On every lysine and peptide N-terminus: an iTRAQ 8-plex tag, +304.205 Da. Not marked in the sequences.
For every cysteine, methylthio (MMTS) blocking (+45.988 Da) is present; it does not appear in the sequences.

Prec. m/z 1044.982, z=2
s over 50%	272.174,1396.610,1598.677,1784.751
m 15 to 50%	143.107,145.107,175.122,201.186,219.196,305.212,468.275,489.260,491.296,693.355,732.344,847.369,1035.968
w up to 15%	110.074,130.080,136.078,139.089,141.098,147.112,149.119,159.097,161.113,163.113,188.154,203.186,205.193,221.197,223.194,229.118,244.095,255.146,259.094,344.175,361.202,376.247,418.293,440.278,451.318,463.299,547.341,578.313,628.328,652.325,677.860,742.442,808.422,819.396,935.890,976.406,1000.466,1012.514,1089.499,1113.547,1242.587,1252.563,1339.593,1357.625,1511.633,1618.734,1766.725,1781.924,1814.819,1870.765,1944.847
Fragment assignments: 175.12: y1+, 361.20: y2+, 489.26: y3+, 732.34: y5+, 847.37: y6+, 976.41: y7+, 1089.50: y8+, 1252.56: y9+, 1339.59: y10+, 1396.61: y11+, 1511.63: y12+, 1598.68: y13+, 491.30: b1+, 578.31: b2+, 693.36: b3+, 1000.47: b6+, 1113.55: b7+, 1242.59: b8+, 1357.63: b9+, 344.18: y2-NH3+, 819.40: b5-H2O+, 463.30: a1+, 1035.97: p-H2O++, 244.10: internal DQ, 136.08: imm(Y), 305.21: intact tag
Top candidate: WSDGSYLEDQDQWR, confident, 99%
Modified residues: only the fixed ones | Molecular formula: C85[13C]7H129N24[15N]O31 | Calculated monoisotopic mass: 2087.9492 Da | Bonds covered: 12 of 13 | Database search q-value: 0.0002 | Measured neutral mass: 2087.949 Da | Residues the ladder does not order: Q10-D11

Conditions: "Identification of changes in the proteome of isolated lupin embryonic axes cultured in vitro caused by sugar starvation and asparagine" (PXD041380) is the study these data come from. Species in the dataset: Lupinus albus and Lupinus mutabilis. Cleaved with trypsin. Acquisition was done on Q Exactive.